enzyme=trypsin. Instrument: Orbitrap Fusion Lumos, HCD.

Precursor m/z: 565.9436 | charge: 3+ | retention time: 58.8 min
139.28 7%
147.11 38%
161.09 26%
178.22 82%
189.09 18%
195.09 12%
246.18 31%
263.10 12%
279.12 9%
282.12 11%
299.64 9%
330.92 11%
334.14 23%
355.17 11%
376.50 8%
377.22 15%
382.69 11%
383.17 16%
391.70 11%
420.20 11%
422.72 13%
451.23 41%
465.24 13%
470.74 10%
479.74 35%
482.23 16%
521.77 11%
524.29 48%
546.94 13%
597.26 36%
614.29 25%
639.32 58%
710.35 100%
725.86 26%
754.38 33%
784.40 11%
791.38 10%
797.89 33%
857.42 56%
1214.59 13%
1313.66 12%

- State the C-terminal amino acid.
  Residue: lysine (K).

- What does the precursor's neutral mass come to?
  Subtract 1.00728 from the m/z and multiply the result by 3: 1694.809 Da.

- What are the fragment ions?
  {"147.11": "y1", "161.09": "a2", "189.09": "b2", "195.09": "int. GH", "246.18": "y2", "263.10": "int. DF", "279.12": "int. FM", "282.12": "int. SGH", "334.14": "int. FAD", "355.17": "a4", "377.22": "y3", "383.17": "b4", "420.20": "b7++", "482.23": "b5", "524.29": "y4", "597.26": "b6", "639.32": "y5", "710.35": "y6", "725.86": "y11++", "754.38": "y12++", "797.89": "y13++", "857.42": "y7", "1214.59": "y9", "1313.66": "y10"}

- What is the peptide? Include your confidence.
  TSGHVDK[GG]FADFMVK
Match confidence: very strong
Runners-up: none in contention

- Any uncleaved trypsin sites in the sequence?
  It has none.

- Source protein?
  Glycine--tRNA ligase (GARS1, P41250), residues 191 to 204.

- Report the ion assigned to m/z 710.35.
  Ion: y6. m/z: 710.35. Corresponds to the last 6 residues (ADFMVK), charge 1+.